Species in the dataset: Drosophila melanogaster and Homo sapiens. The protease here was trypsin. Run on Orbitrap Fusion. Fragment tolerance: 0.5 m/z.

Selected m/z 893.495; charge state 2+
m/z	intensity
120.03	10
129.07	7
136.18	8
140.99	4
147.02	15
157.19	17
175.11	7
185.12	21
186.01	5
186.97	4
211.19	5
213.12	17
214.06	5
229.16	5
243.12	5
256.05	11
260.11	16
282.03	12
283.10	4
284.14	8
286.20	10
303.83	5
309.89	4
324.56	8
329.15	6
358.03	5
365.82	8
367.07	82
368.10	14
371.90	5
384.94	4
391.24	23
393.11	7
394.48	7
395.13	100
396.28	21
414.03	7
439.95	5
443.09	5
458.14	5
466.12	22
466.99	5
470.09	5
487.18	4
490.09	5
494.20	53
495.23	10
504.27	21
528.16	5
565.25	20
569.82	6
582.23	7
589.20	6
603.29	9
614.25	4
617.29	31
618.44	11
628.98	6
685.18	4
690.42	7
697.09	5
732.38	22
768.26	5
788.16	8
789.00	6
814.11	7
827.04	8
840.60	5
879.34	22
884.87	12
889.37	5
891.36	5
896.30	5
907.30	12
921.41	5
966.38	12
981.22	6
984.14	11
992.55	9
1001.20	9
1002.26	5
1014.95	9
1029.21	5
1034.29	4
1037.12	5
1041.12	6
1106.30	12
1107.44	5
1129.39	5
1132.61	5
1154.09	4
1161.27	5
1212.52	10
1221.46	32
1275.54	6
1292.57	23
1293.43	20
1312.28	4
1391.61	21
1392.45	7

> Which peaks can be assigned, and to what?
147.02 y1 +K; 260.11 y2 +L; 391.24 y3 +M; 504.27 y4 +L; 617.29 y5 +L; 732.38 y6 +D; 879.34 y7 +F; 992.55 y8 +I; 1221.46 y10 +DN; 1292.57 y11 +A; 1391.61 y12 +V; 282.03 b3 +(pyro)-QVA; 395.13 b4 +I; 494.20 b5 +V; 565.25 b6 +A; 907.30 b9 +DNI; 129.07 y1-H2O; 243.12 y2-NH3; 487.18 y4-NH3; 1275.54 y11-NH3; 889.37 b9-H2O; 367.07 a4; 466.12 a5; 120.03 imm. F; 396.28 b4 13C; 495.23 b5 13C; 618.44 y5 13C; 1293.43 y11 13C; 1392.45 y12 13C

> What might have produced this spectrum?
(pyro)-QVAIVADNIFDLLMLK
ID confidence: 0.99
Alternatives: none in contention